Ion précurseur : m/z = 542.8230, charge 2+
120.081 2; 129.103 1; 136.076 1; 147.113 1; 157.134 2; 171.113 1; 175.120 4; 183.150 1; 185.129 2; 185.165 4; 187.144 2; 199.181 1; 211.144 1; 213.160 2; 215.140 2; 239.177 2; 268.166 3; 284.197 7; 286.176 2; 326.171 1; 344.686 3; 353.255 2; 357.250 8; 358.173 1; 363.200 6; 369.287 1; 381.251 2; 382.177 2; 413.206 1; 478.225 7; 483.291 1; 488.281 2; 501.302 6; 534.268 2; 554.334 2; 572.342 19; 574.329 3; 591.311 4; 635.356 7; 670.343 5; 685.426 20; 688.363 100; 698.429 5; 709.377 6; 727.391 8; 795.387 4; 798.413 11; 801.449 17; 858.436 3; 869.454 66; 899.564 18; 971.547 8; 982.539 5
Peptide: LGLLPIDSTR
Assignment confidence: very strong
Runners-up: none in contention
Modified residues: none; Chemical formula: C48H85N13O15; Calculated mass: 1083.6288 Da; Matched intensity: 41%; Backbone bonds with an ion: 8 of 9; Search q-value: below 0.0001; Taxon: Toxoplasma gondii; Observed mass: 1083.631 Da
Fragment matches: 688.363 = y6, 801.449 = y7, 971.547 = y9, 284.197 = b3, 478.225 = y4, 363.200 = y3, 175.120 = y1, 591.311 = y5, 344.686 = y6^2, 381.251 = internal GLLP, 183.150 = internal LP-CO, 326.171 = internal PID, 211.144 = internal LP, 413.206 = internal PIDS, 171.113 = b2
Another precursor seems to contribute: VIAYFLAER (2+), giving 213.160 = b2, 488.281 = y4, 635.356 = y5, 798.413 = y6, 869.454 = y7, 982.539 = y8

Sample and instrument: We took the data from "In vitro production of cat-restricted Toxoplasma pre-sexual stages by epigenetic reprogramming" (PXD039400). Species listed for the study: Homo sapiens and Toxoplasma gondii RH. Recorded for this sample: strain: RH AP2XII-1 mAID / AP2XI-2 mAID; material: infected human foreskin fibroblast cells; genotype: AP2XII-1 and AP2XI-2 conditional double knockdown (auxin-inducible degron); treatment: indole-3-acetic acid (AP2 depletion); time: 48 h; medium: DMEM with 10% fetal bovine serum. Proteolytic enzyme: trypsin. The instrument was Q Exactive HF.